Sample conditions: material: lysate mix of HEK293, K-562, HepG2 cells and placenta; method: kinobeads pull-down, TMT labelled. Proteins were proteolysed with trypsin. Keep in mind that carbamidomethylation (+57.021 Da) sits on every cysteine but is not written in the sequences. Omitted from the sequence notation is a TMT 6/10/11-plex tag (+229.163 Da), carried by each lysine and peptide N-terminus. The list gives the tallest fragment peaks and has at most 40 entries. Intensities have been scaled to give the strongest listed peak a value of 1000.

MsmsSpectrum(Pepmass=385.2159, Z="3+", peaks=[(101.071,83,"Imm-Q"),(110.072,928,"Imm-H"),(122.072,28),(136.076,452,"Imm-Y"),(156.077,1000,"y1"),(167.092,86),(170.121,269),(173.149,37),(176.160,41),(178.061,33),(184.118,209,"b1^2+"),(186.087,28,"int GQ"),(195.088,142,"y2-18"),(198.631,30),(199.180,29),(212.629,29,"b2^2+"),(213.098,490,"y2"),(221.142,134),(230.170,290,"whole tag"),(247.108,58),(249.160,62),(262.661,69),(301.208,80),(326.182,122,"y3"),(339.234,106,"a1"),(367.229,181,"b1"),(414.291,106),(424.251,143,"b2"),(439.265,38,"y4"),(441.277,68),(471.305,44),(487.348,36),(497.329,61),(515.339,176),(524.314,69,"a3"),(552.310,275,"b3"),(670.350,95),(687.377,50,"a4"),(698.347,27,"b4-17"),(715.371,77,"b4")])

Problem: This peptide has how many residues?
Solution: It contains 8 residues.

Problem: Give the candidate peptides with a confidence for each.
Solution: HGQYLIGH [99%]